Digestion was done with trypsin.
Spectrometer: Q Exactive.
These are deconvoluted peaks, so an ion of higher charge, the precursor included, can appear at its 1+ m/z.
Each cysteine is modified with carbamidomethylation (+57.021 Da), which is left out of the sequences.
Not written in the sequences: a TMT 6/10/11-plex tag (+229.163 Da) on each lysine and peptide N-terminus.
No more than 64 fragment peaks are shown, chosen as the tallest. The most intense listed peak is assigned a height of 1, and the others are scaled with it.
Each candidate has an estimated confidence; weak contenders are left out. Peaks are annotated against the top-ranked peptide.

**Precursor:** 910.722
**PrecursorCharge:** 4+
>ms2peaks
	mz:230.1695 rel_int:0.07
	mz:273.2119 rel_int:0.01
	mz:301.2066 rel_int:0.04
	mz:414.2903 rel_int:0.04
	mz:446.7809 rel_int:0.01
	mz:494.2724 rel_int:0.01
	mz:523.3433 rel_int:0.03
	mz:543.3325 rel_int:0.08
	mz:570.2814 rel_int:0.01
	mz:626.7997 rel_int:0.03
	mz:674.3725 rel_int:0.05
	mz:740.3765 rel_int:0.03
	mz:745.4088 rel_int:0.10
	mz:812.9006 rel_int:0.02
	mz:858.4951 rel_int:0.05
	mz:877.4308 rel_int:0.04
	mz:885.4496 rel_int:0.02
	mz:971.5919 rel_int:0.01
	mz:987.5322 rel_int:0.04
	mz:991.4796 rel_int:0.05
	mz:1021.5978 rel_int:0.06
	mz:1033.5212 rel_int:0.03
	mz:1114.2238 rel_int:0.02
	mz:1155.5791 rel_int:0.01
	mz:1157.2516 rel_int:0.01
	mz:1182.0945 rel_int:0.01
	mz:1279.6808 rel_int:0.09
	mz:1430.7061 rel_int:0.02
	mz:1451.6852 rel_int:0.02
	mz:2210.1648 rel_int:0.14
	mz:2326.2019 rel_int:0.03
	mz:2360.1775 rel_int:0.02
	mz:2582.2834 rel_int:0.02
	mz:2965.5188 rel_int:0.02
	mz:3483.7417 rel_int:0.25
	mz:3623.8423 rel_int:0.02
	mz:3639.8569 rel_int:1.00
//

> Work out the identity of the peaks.
523.3433 (y2 +FK); 446.7809 (y5 2+ +RNV); 1021.5978 (y6 +E); 1279.6808 (y8 +EE); 812.9006 (y11 2+ +TED); 877.4308 (y12 2+ +E); 2210.1648 (y14 +VK); 2582.2834 (y18); 301.2066 (b1 +A); 414.2903 (b2 +L); 543.3325 (b3 +E); 674.3725 (b4 +M); 745.4088 (b5 +A); 858.4951 (b6 +I); 987.5322 (b7 +E); 1430.7061 (b12); 273.2119 (a1); 3639.8569 (precursor); 230.1695 (intact tag)

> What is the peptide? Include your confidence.
ALEMAIEAGAEDVKETEDEEERNVFK
Probability: 99%

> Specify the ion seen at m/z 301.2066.
m/z 301.2066 is b1: the first residue (A), charge 1+.

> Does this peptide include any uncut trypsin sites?
Missed cleavage count: 2; located after K14 and R22.

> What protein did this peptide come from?
Translational activator of cytochrome c oxidase 1 (TACO1, Q9BSH4), residues 206 to 231.